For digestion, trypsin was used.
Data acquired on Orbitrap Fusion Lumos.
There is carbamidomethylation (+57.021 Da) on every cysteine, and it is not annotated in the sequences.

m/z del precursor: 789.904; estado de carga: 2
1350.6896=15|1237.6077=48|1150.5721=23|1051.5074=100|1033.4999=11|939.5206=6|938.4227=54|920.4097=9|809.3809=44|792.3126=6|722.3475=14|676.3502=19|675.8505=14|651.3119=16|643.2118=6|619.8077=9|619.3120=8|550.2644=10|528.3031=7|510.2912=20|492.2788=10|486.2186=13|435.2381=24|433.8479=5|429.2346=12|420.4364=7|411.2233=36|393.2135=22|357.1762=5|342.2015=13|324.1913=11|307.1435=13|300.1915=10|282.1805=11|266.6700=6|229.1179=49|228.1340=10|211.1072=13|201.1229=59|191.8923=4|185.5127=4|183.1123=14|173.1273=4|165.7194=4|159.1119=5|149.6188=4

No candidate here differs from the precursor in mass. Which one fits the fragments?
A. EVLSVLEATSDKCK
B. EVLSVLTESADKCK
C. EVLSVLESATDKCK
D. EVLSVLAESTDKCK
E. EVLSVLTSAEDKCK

Best fit: C
Matching the b and y ions to the spectrum gives 15 for A, 14 for B, 17 for C, 15 for D and 14 for E.

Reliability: secure
Fragment matches: a2 (201.1229), b2-H2O (211.1072), b2 (229.1179), int. VLS-H2O (282.1805), int. VLS (300.1915), y2 (307.1435), b3-H2O (324.1913), b3 (342.2015), b4-H2O (411.2233), b4 (429.2346), y3 (435.2381), b5-H2O (510.2912), b5 (528.3031), y4 (550.2644), y11(2+) (619.3120), y5 (651.3119), y12(2+) (675.8505), y12(2+) iso1 (676.3502), y6 (722.3475), y7 (809.3809), y8-H2O (920.4097), y8 (938.4227), y9-H2O (1033.4999), y9 (1051.5074), y10 (1150.5721), y11 (1237.6077), y12 (1350.6896)